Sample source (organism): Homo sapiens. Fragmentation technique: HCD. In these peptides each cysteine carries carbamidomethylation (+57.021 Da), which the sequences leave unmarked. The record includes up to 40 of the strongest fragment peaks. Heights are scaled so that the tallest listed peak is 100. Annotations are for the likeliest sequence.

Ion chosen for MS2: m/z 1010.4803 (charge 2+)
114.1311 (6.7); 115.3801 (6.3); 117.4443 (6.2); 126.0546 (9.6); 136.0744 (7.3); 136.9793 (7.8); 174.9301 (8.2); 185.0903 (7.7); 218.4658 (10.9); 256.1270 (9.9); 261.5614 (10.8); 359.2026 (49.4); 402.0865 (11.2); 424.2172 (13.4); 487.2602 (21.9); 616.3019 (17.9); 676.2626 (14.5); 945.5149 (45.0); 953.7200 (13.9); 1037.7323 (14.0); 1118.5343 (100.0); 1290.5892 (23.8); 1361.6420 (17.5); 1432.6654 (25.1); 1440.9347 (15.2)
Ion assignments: y(3)+ at 359.20, y(4)+ at 487.26, y(5)+ at 616.30, y(9)+ at 1118.53, y(11)+ at 1290.59, y(13)+ at 1432.67, PS internal at 185.09, Y immonium at 136.07
Top candidate: SVTTAQAAGDPEYLEQPSR (90%)
Modifications: none | Elemental formula: C85H134N24O33 | Calculated mass: 2018.9545 Da | Share of listed intensity explained: 53% | Cleavages seen: 6 of 18 | Source protein: Ubiquitin carboxyl-terminal hydrolase 25 (USP25, Q9UHP3)